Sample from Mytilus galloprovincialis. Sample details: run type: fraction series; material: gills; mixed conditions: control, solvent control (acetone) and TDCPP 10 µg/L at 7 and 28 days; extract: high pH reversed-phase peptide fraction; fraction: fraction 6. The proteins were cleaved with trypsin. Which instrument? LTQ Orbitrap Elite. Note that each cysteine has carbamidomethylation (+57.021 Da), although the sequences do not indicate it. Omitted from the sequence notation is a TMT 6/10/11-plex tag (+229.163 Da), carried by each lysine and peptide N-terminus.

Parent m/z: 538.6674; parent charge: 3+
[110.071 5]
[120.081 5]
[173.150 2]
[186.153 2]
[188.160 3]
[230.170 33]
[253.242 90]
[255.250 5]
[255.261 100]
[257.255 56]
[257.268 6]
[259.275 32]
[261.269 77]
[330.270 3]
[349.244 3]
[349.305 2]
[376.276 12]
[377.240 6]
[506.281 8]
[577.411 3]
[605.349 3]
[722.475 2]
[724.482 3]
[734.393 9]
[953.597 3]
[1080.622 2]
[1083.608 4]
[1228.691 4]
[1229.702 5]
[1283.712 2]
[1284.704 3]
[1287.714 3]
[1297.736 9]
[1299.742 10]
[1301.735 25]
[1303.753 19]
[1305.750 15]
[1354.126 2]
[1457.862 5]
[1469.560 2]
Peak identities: 376.276: y1+, 377.240: b1+, 506.281: b2+, 605.349: b3+, 734.393: b4+, 349.244: a1+, 120.081: immonium F, 230.170: tag ion
Candidates:
  FEVEFKK 0.90
Mods: only the fixed ones
Chemical formula: C69[13C]12H127N12[15N]3O18
Calculated mass: 1612.9797 Da
Precursor error: +0.4 ppm
Intensity explained: 14%
Backbone bonds with an ion: 5 of 6
Protein match: Uncharacterized protein (MGAL_10B077548, A0A8B6G9E9)
Observed mass: 1612.980 Da